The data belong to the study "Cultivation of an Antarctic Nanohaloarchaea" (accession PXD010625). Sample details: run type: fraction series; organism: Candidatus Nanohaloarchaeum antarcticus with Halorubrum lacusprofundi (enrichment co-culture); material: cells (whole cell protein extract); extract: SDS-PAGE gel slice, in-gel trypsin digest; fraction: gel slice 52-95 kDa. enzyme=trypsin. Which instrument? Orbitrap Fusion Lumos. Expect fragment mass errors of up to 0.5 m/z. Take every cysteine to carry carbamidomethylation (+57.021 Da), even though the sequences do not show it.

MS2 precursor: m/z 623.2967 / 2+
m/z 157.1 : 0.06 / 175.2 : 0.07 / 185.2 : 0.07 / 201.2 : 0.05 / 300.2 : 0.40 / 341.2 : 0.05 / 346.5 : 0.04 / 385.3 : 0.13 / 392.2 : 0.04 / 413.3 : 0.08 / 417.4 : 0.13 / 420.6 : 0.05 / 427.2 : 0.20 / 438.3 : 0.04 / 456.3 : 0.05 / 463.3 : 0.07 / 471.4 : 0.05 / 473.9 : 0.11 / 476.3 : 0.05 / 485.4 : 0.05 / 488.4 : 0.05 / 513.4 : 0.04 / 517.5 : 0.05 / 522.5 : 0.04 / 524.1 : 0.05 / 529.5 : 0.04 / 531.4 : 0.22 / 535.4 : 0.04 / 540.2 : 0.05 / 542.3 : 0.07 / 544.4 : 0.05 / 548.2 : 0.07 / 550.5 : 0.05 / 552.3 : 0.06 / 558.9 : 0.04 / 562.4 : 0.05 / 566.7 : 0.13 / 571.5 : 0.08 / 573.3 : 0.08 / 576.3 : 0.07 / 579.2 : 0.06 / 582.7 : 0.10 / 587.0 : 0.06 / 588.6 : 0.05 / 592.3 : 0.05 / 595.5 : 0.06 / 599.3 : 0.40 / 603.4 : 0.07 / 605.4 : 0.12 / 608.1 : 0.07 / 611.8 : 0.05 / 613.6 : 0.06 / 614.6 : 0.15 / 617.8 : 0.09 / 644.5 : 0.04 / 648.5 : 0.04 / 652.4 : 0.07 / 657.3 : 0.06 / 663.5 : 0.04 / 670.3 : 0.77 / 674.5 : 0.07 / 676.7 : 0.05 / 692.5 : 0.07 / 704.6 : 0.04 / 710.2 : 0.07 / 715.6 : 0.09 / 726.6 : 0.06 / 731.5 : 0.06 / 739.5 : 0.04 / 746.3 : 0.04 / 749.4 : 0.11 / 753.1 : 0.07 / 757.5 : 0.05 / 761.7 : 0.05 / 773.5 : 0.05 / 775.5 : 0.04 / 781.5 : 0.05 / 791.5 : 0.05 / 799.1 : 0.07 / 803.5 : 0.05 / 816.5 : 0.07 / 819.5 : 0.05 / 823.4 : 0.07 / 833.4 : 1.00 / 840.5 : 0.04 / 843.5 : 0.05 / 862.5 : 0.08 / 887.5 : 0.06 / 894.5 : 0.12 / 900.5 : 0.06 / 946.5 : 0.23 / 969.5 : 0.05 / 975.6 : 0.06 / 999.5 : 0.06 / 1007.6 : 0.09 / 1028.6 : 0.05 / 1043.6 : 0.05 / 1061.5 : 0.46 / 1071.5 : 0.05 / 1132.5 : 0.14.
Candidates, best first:
1. LADLYAGDHDR (99%)
PTMs: none | Molecular formula: C53H80N16O19 | Bond coverage: 9 of 10 | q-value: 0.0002 | Neutral mass: 1244.579 Da
Peak identities: y7 (833.4); y6 (670.3); y9 (1061.5); b3 (300.2); y5 (599.3); y8 (946.5); y9++ (531.4); y3 (427.2); precursor-H2O++ (614.6); y10 (1132.5); y7++ (417.4); a4 (385.3); y10++ (566.7); y8++ (473.9); b4 (413.3); y4 (542.3); b5 (576.3); y6-H2O (652.4); y1 (175.2); b2 (185.2); b8 (819.5); b10 (1071.5)